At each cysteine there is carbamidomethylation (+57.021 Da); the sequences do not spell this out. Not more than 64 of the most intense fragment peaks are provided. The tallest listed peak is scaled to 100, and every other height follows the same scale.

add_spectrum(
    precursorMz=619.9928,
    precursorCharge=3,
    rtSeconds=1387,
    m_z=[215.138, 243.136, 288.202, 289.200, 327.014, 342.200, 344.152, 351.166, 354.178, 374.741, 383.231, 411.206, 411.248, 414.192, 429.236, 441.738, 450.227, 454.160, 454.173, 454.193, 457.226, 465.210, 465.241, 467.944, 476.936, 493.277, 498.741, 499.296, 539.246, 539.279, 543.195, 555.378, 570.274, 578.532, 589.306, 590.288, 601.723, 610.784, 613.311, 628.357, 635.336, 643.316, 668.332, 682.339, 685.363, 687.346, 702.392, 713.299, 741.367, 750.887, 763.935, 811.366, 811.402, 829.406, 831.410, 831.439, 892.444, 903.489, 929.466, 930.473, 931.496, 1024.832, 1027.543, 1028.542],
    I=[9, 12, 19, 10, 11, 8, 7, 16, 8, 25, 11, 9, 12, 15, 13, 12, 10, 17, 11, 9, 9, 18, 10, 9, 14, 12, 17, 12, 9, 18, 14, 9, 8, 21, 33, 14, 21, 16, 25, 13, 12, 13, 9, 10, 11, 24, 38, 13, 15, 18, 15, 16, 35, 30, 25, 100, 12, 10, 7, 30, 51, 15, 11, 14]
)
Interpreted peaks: {"831.439": "y6", "702.392": "y5", "811.402": "b9-H2O", "589.306": "y4", "829.406": "b9", "288.202": "y2", "539.279": "b6-H2O", "1028.542": "b11 13C", "429.236": "b4", "243.136": "b2", "685.363": "y5-NH3", "1027.543": "b11", "215.138": "a2", "342.200": "b3"}
Proposed sequence: ELVSGATNGVVELWDIR
Conf.: secure
Close rivals: none
Modified residues: none
Molecular formula: C82H132N22O27
Precursor mass error: -3.6 ppm
Matched intensity: 33%
Cleavages seen: 8 of 16
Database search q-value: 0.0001
Order taken from the database: E1-L2, G5-G9, W14-D15, I16-R17

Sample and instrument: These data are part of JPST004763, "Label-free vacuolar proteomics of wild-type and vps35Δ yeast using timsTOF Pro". Species sampled: Saccharomyces cerevisiae. Sample conditions: strain: BY4741; material: isolated vacuoles; genotype: vps35 deletion; time: stationary phase. The digestion used trypsin. The instrument used was timsTOF Pro.